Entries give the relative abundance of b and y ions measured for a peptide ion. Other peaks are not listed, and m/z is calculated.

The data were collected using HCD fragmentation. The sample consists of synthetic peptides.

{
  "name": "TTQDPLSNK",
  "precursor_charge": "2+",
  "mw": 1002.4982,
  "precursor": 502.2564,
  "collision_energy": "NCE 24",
  "mass": [147.113, 203.103, 261.156, 279.666, 331.161, 348.188, 401.209, 446.188, 451.733, 461.272, 543.241, 558.325, 656.325, 673.352, 743.357, 801.410, 857.400, 902.458],
  "I": [45, 548, 58, 25, 48, 118, 328, 188, 247, 22, 11, 529, 67, 475, 23, 1000, 13, 64],
  "annotation": ["y1+", "b2+", "y2+", "y5++", "b3+", "y3+", "y7++", "b4+", "y8++", "y4+", "b5+", "y5+", "b6+", "y6+", "b7+", "y7+", "b8+", "y8+"]
}

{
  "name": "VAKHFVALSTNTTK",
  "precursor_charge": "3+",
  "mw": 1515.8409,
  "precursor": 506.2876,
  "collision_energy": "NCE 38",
  "mass": [147.113, 171.113, 175.108, 218.637, 232.129, 248.160, 282.653, 292.171, 299.208, 341.705, 349.208, 377.224, 382.711, 433.766, 436.267, 463.251, 541.298, 564.299, 583.335, 609.828, 651.331, 673.875, 682.404, 709.394, 753.441, 764.415, 835.452, 866.525, 934.520, 1081.589, 1218.648],
  "I": [321, 251, 19, 34, 73, 430, 8, 136, 61, 103, 424, 89, 8, 25, 226, 366, 23, 402, 680, 80, 1000, 8, 101, 19, 146, 298, 377, 24, 128, 92, 10],
  "annotation": ["y1+", "b2+", "y3++", "b4++", "y4++", "y2+", "y5++", "b5++", "b3+", "b6++", "y3+", "b7++", "y7++", "b8++", "b4+", "y4+", "y10++", "y5+", "b5+", "y11++", "y6+", "y12++", "b6+", "y13++", "b7+", "y7+", "y8+", "b8+", "y9+", "y10+", "y11+"]
}

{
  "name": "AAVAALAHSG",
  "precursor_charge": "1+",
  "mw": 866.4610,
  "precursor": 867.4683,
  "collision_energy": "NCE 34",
  "mass": [143.081, 242.150, 300.130, 313.187, 371.167, 384.224, 484.251, 497.308, 555.289, 568.345, 626.326, 705.404, 725.394, 792.436],
  "I": [30, 394, 1000, 580, 431, 826, 164, 546, 129, 244, 61, 176, 38, 78],
  "annotation": ["b2+", "b3+", "y3+", "b4+", "y4+", "b5+", "y5+", "b6+", "y6+", "b7+", "y7+", "b8+", "y8+", "b9+"]
}

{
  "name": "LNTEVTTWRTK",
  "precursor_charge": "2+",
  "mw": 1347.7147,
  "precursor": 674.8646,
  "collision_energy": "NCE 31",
  "mass": [147.113, 228.134, 248.160, 329.182, 404.262, 446.256, 458.225, 561.301, 590.341, 618.323, 691.389, 792.436, 891.505, 1020.547, 1101.569, 1121.595, 1235.638],
  "I": [113, 466, 66, 183, 155, 95, 153, 295, 181, 280, 314, 1000, 677, 407, 43, 589, 87],
  "annotation": ["y1+", "b2+", "y2+", "b3+", "y3+", "y7++", "b4+", "y9++", "y4+", "y10++", "y5+", "y6+", "y7+", "y8+", "b9+", "y9+", "y10+"]
}

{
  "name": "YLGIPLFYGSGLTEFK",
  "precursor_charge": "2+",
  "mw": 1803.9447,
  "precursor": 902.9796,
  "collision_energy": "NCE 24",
  "mass": [147.113, 277.155, 294.181, 334.176, 447.260, 544.313, 657.397, 679.853, 694.377, 764.906, 781.409, 838.430, 967.529, 1001.494, 1148.562, 1261.646, 1358.699],
  "I": [206, 907, 171, 133, 247, 513, 145, 700, 140, 1000, 151, 793, 250, 725, 538, 141, 660],
  "annotation": ["y1+", "b2+", "y2+", "b3+", "b4+", "b5+", "b6+", "y12++", "y6+", "y14++", "y7+", "y8+", "b8+", "y9+", "y10+", "y11+", "y12+"]
}

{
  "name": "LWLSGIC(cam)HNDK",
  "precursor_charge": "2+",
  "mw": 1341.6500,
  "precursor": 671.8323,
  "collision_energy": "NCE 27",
  "mass": [147.113, 300.171, 376.183, 413.255, 422.193, 465.709, 513.242, 522.251, 615.290, 673.272, 786.356, 843.378, 930.410, 1043.494, 1229.573],
  "I": [139, 919, 40, 94, 45, 56, 131, 236, 296, 354, 43, 662, 733, 1000, 44],
  "annotation": ["y1+", "b2+", "y3+", "b3+", "y7++", "y8++", "y4+", "y9++", "y10++", "y5+", "y6+", "y7+", "y8+", "y9+", "y10+"]
}